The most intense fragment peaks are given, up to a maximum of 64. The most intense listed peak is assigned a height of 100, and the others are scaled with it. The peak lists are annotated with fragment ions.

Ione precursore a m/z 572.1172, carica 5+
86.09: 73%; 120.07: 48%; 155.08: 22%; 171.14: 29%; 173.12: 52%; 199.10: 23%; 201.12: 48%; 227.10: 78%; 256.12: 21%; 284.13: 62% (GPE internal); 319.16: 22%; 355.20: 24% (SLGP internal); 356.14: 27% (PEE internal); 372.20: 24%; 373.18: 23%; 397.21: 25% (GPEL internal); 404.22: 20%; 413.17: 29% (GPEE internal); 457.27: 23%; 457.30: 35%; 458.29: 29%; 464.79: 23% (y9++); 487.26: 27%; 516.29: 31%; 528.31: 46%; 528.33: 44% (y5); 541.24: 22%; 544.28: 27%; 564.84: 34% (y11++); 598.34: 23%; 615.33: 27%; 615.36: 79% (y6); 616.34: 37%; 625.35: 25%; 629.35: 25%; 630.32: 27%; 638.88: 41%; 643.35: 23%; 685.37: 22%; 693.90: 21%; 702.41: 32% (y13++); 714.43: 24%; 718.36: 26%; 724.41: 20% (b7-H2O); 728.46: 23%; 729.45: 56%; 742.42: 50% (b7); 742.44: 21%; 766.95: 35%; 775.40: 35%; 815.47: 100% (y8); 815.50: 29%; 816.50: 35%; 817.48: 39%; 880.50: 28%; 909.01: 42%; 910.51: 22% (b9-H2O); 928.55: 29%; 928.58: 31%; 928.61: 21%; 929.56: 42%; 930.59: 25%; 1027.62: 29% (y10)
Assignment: VVFGPELVSLGPEEQFTVLSLSAGRPK [very likely]
Modifications: none
Error: +2.2 ppm
Share of listed intensity explained: 28%
Source protein: Major vault protein (MVP, Q14764)
Residues: 480-506
Protein's organism: Homo sapiens
Neutral mass: 2855.550 Da

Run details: Organism: Homo sapiens. Experimental condition: strain: TIG-120; material: dermal fibroblast cells. Protease used: trypsin. Instrument for these spectra: TripleTOF 5600.